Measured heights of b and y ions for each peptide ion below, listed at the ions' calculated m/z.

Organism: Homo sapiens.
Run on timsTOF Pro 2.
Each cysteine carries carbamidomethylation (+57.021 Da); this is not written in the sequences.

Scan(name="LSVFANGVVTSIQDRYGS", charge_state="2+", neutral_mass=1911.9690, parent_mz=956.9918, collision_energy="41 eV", ms2=[(300.19,0.19,"b3"),(482.24,0.85,"y4"),(518.30,0.36,"b5"),(597.26,0.40,"y5"),(632.34,0.56,"b6"),(838.41,0.65,"y7"),(887.50,0.46,"b9"),(925.44,0.89,"y8"),(1026.49,0.35,"y9"),(1125.55,1.00,"y10")])

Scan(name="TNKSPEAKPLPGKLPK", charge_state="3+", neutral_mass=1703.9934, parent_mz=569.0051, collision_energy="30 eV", ms2=[(244.17,0.92,"y2"),(344.19,0.40,"b3"),(357.25,0.60,"y3"),(425.28,0.99,"y8^2+"),(431.22,0.79,"b4"),(542.37,0.68,"y5"),(637.90,1.00,"y12^2+"),(639.42,0.09,"y6"),(657.32,0.34,"b6"),(681.41,0.77,"y13^2+"),(728.36,0.65,"b7"),(731.42,0.72,"b14^2+"),(745.46,0.27,"y14^2+"),(752.50,0.93,"y7"),(849.56,0.71,"y8"),(856.45,0.41,"b8"),(1048.69,0.49,"y10"),(1066.59,0.49,"b10")])

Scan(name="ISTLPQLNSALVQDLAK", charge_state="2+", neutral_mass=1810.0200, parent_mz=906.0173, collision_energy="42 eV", ms2=[(302.17,0.75,"b3"),(415.26,0.81,"b4"),(446.26,0.48,"y4"),(574.32,0.49,"y5"),(640.37,0.08,"b6"),(673.39,0.93,"y6"),(753.45,0.25,"b7"),(786.47,0.52,"y7"),(857.51,0.21,"y8"),(867.49,0.35,"b8"),(944.54,0.30,"y9"),(1025.56,0.08,"b10"),(1058.58,0.72,"y10"),(1138.65,0.15,"b11"),(1171.67,0.41,"y11"),(1237.72,0.29,"b12"),(1365.77,0.20,"b13"),(1396.78,1.00,"y13"),(1593.88,0.11,"b15")])

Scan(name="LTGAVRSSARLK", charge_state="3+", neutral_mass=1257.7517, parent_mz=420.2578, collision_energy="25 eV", ms2=[(458.79,0.30,"y8^2+"),(494.31,0.26,"y9^2+"),(522.82,0.52,"y10^2+"),(556.83,0.31,"b11^2+"),(573.34,1.00,"y11^2+"),(574.37,0.20,"y5"),(661.40,0.09,"y6")])

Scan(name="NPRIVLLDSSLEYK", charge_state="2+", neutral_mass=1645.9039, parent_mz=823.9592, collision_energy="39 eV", ms2=[(310.18,0.85,"y2"),(439.22,0.37,"y3"),(481.29,0.29,"b4"),(580.36,1.00,"b5"),(639.33,0.35,"y5"),(693.44,0.29,"b6"),(726.37,0.66,"y6"),(806.52,0.85,"b7"),(841.39,0.28,"y7"),(921.55,0.46,"b8"),(1067.56,0.52,"y9"),(1095.62,0.25,"b10"),(1208.70,0.55,"b11"),(1337.74,0.41,"b12"),(1500.81,0.31,"b13")])

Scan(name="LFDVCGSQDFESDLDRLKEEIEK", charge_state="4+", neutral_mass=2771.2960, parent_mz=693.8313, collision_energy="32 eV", ms2=[(261.16,0.96,"b2"),(376.19,0.57,"b3"),(475.26,0.44,"b4"),(518.28,0.71,"y4"),(635.29,0.27,"b5"),(636.86,0.45,"y10^2+"),(692.31,0.55,"b6"),(694.38,0.56,"y11^2+"),(737.89,0.93,"y12^2+"),(775.42,0.37,"y6"),(802.41,0.40,"y13^2+"),(875.95,0.35,"y14^2+"),(933.46,0.81,"y15^2+"),(997.49,0.50,"y16^2+"),(1022.42,0.36,"b9"),(1041.01,0.72,"y17^2+"),(1069.52,1.00,"y18^2+"),(1149.53,0.56,"y19^2+"),(1199.07,0.52,"y20^2+"),(1298.54,0.22,"b11")])

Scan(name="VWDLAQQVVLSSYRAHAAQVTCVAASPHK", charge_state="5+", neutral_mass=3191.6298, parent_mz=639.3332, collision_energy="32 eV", ms2=[(270.15,0.21,"y5^2+"),(284.17,0.54,"y2"),(286.15,0.33,"b2"),(305.67,0.08,"y6^2+"),(381.22,0.15,"y3"),(401.18,0.33,"b3"),(435.22,0.25,"y8^2+"),(468.26,0.18,"y4"),(514.27,0.27,"b4"),(539.29,0.48,"y5"),(585.30,0.17,"b5"),(599.31,0.21,"y11^2+"),(610.33,1.00,"y6"),(670.34,0.26,"y13^2+"),(709.40,0.11,"y7"),(713.36,0.45,"b6"),(738.87,0.13,"y14^2+"),(841.42,0.31,"b7"),(869.43,0.28,"y8"),(933.97,0.15,"y17^2+"),(940.49,0.13,"b8"),(970.48,0.36,"y9"),(1021.01,0.15,"y19^2+"),(1039.56,0.08,"b9"),(1062.55,0.11,"b19^2+"),(1069.55,0.15,"y10"),(1077.55,0.09,"y20^2+"),(1127.08,0.18,"y21^2+"),(1152.64,0.10,"b10"),(1176.62,0.10,"y22^2+"),(1242.63,0.15,"b22^2+"),(1268.64,0.09,"y12"),(1339.68,0.13,"y13")])

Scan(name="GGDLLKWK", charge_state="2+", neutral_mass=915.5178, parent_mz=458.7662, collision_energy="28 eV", ms2=[(230.08,0.69,"b3"),(333.19,0.34,"y2"),(343.16,0.46,"b4"),(456.25,0.18,"b5"),(461.29,0.40,"y3"),(574.37,1.00,"y4"),(687.46,0.31,"y5"),(770.42,0.61,"b7"),(802.48,0.29,"y6"),(859.50,0.20,"y7")])

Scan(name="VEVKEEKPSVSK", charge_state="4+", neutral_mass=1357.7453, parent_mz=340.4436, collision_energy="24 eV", ms2=[(234.14,0.70,"y2"),(333.21,0.86,"y3"),(420.25,1.00,"y4"),(456.28,0.55,"b4"),(516.29,0.95,"y9^2+"),(517.30,0.82,"y5"),(774.44,0.70,"y7"),(903.48,0.57,"y8")])

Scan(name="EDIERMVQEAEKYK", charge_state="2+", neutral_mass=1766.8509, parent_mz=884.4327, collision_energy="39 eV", ms2=[(438.27,1.00,"y3"),(638.35,0.49,"y5"),(767.39,0.58,"y6"),(873.41,0.88,"b7"),(1201.55,0.61,"b10"),(1281.66,0.39,"y10"),(1458.69,0.38,"b12")])

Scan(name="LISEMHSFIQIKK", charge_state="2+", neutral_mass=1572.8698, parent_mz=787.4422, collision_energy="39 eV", ms2=[(516.35,1.00,"y4"),(629.43,0.83,"y5"),(711.35,0.85,"b6"),(776.50,0.70,"y6"),(798.38,0.60,"b7"),(863.53,0.93,"y7"),(945.45,0.33,"b8"),(1000.59,0.88,"y8"),(1186.59,0.64,"b10"),(1260.68,1.00,"y10"),(1299.68,0.38,"b11"),(1347.71,0.93,"y11")])